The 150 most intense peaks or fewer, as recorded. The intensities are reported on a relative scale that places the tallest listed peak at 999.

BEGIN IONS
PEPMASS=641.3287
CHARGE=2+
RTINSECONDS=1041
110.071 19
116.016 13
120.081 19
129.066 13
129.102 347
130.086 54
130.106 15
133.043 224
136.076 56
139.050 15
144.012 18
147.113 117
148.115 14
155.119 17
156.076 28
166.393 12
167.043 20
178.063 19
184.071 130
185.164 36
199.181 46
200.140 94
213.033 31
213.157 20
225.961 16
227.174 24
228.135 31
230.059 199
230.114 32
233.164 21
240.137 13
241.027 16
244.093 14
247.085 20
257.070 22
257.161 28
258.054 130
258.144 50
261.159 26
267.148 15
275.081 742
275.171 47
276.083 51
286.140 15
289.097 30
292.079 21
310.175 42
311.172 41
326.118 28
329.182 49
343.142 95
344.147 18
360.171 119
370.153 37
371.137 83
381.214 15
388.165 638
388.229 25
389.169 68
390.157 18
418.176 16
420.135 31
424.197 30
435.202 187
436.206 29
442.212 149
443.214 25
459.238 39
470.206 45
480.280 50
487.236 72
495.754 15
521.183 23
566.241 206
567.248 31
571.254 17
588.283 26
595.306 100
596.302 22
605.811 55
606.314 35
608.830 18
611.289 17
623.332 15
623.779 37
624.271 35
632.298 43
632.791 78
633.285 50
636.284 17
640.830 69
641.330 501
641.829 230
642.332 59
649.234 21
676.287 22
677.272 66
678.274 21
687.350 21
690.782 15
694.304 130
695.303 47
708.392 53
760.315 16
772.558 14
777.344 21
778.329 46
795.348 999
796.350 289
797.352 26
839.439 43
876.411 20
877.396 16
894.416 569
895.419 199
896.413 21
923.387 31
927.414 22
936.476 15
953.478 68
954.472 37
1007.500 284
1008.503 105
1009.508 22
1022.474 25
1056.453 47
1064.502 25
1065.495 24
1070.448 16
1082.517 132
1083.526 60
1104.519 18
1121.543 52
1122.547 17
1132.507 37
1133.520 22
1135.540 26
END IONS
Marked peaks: 641.330 parent^2, 129.102 y1-H2O, 641.829 parent^2 M+1, 1082.517 y9, 147.113 y1, 595.306 y5, 200.140 b2, 953.478 y8, 1083.526 y9 M+1, 642.332 parent^2 M+2, 136.076 imm Y, 605.811 y10^2, 130.086 y1-NH3, 708.392 y6, 480.280 y4, 329.182 b3, 839.439 y7, 310.175 y2, 311.172 b3-H2O, 606.314 y10^2 M+1, 1135.540 b10, 1064.502 y9-H2O, 687.350 b6, 130.106 y1-H2O M+1, 148.115 y1 M+1
Leading candidate: AKENMLN[Deamidated]GLYK
Chance of being right: 0.90
Modified residues: deamidation on N7
Molecular formula: C56H92N14O18S
Cleavages seen: 9 of 10
Observed mass: 1280.643 Da
Order not shown by the fragments: G8-L9

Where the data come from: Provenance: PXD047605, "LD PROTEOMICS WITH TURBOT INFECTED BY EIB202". The origin of the sample is Scophthalmus maximus. Conditions of this sample: material: liver lipid droplets; time: 48 hours post-injection; treatment: PBS injection (control). The protein sample was treated with trypsin for digestion. Instrument used: Q Exactive HF. Fragmentation used: HCD.